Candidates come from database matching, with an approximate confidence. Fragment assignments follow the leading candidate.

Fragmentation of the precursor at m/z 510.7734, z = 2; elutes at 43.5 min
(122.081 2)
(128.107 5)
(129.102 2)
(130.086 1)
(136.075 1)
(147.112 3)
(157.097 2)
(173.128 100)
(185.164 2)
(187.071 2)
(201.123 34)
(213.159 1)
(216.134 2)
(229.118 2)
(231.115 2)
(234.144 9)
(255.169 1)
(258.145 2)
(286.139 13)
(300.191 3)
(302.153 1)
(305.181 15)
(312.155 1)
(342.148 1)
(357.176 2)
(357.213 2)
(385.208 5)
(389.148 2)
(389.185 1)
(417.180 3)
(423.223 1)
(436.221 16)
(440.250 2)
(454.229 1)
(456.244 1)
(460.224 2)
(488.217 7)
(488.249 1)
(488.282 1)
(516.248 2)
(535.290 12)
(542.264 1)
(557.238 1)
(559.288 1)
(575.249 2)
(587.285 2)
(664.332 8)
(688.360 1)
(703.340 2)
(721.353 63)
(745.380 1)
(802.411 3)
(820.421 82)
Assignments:
129.102	y(1)-H2O
130.086	y(1)-NH3
147.112	y(1)
157.097	VG internal
173.128	a(2)
185.164	IV-CO internal
187.071	GE internal
201.123	b(2)
213.159	IV internal
216.134	y(2)-H2O
229.118	EV internal
231.115	VM internal
234.144	y(2)
286.139	VGE internal
300.191	b(3)
302.153	VMA internal
305.181	y(3)
357.213	b(4)
385.208	VGEV internal
389.185	VMAS internal
417.180	GEVM internal
436.221	y(4)
535.290	y(5)
664.332	y(6)
703.340	y(7)-H2O
721.353	y(7)
802.411	y(8)-H2O
820.421	y(8)
Possible peptides:
#1 SIVGEVMASK | 99%
Molecular formula: C43H77N11O15S | Explained intensity: 89% | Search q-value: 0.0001 | Neutral mass: 1019.532 Da | Residues the ladder does not order: S1-I2

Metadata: The specimen is from Staphylococcus aureus. Sample details: extract: insoluble protein fraction, trypsin digest. The digestion used trypsin. Note that the instrument was Q Exactive.